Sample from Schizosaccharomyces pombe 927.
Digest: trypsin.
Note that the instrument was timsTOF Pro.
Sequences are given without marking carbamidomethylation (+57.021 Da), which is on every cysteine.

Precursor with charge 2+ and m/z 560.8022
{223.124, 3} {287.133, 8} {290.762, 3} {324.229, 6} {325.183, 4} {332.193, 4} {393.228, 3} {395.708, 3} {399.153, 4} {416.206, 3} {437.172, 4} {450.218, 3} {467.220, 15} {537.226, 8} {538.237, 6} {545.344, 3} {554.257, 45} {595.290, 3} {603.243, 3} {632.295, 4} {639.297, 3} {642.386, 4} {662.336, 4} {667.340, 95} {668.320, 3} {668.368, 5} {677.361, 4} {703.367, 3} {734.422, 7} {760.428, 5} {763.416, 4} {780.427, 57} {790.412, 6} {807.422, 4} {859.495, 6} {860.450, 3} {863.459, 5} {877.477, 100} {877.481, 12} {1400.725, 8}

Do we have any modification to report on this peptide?
No modification to report.

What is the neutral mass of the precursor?
Result 1119.590 Da; calc: (m/z − 1.00728) × 2.

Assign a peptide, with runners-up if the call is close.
{"SGVPLISYER": "99%"}

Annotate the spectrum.
  287.133 y2-NH3
  324.229 int(PLI)
  467.220 y3
  537.226 y4-NH3
  554.257 y4
  667.340 y5
  703.367 int(PLISYE)
  780.427 y6
  860.450 y7-NH3
  877.477 y7

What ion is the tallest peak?
m/z 877.477 is labelled y7, which refers to the last 7 residues (PLISYER), charge 1+.